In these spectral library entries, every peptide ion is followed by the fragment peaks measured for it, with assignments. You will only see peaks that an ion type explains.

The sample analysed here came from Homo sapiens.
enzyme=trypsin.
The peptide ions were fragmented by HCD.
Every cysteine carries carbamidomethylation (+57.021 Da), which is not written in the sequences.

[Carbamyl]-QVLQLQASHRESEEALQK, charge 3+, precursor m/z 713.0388
147.113 <130> y1 / 172.072 <999> b1
213.159 <35> internal VL / 214.155 <43> internal LQ-CO
242.149 <211> internal LQ / 254.113 <106> b2-NH3
257.161 <121> y2-H2O / 258.144 <218> y2-NH3
271.140 <471> b2 / 275.171 <135> y2
341.219 <55> internal VLQ / 355.234 <37> internal LQL
367.198 <88> b3-NH3 / 384.223 <87> b3
388.256 <50> y3 / 459.293 <93> y4
588.337 <36> y5 / 692.844 <81> y12(2+)
748.361 <64> y13-NH3(2+) / 756.872 <98> y13(2+)
757.374 <106> y13(2+)+i / 804.403 <60> y7
813.415 <179> y14(2+) / 868.433 <34> y15-H2O(2+)
868.931 <160> y15-NH3(2+) / 877.446 <134> y15(2+)
933.987 <146> y16(2+) / 934.485 <195> y16(2+)+i
983.521 <80> y17(2+) / 1384.679 <47> y12
Est. probability: 99%

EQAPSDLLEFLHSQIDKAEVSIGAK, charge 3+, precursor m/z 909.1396
110.071 <30> Imm-H / 129.066 <240> internal GA
129.102 <49> y1-H2O / 147.112 <49> y1
157.097 <57> internal PS-CO / 185.092 <56> internal PS
218.149 <30> y2 / 240.097 <999> b2-H2O
241.081 <97> b2-NH3 / 258.107 <443> b2
275.170 <167> y3 / 282.107 <87> internal PSD-H2O
300.118 <355> internal PSD / 311.134 <396> b3-H2O
329.144 <183> b3 / 371.155 <58> internal APSD
388.254 <82> y4 / 413.201 <147> internal PSDL
451.767 <32> y9(2+) / 475.286 <181> y5
526.286 <64> internal PSDLL / 574.354 <78> y6
610.243 <57> b6-H2O / 655.328 <60> internal PSDLLE
673.367 <53> y13(2+) / 703.396 <56> y7
741.896 <100> y14(2+) / 774.432 <78> y8
798.438 <51> y15(2+) / 799.759 <237> y22(3+)
823.437 <80> y23(3+) / 871.972 <104> y16(2+)
902.527 <77> y9 / 927.488 <29> y17-H2O(2+)
936.493 <133> y17(2+) / 993.036 <137> y18(2+)
1017.553 <55> y10 / 1049.579 <83> y19(2+)
1107.091 <53> y20(2+) / 1130.640 <26> y11
1150.608 <82> y21(2+) / 1190.130 <29> y22-H2O(2+)
1190.628 <46> y22-NH3(2+) / 1199.137 <307> y22(2+)
1234.659 <100> y23(2+) / 1345.727 <57> y13
1482.788 <46> y14
Est. probability: 99%